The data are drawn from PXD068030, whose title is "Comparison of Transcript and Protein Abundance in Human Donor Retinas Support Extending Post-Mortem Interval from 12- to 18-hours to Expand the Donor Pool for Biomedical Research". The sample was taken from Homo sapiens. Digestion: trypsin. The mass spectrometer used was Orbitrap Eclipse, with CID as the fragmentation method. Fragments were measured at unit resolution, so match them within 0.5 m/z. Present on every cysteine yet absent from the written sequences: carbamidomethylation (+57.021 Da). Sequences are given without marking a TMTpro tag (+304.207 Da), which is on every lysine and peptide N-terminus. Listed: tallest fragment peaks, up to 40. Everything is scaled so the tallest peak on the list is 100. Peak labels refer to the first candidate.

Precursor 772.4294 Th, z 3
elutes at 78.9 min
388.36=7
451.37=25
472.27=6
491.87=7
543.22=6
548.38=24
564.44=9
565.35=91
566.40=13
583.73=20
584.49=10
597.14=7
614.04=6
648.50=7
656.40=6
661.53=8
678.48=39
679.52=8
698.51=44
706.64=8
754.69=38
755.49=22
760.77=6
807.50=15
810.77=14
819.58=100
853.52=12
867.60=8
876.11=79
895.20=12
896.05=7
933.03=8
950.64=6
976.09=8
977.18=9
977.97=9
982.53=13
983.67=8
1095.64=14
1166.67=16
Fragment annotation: y1 +K (451.37); y2 +N (565.35); y3 +I (678.48); y4 +E (807.50); b5 (853.52); b6 +E (982.53); b6^2 (491.87); b7 +L (1095.64); b8 +A (1166.67); b8^2 (583.73); b10^2 +ND (698.51); b11^2 +L (754.69); b12^2 +E (819.58); b13^2 +I (876.11); b14^2 +N (933.03); y3-NH3 (661.53); b7^2 or y2-NH3 (548.38); y2 13C (566.40); y3 13C (679.52); b6 13C (983.67)
Likeliest peptide: ASQYVELANDLEINK [99%]
Chemical formula: C90[13C]14H169N21[15N]4O33
Theoretical neutral mass: 2314.2666 Da
Precursor error: -0.1 ppm
Bond coverage: 9 of 14
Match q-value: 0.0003
From protein: Intraflagellar transport protein 88 homolog (IFT88, Q13099)
Protein positions: 407-421
Protein's organism: Homo sapiens
Neutral mass: 2314.266 Da
Stretches of unproven order: A1-V5, N9-D10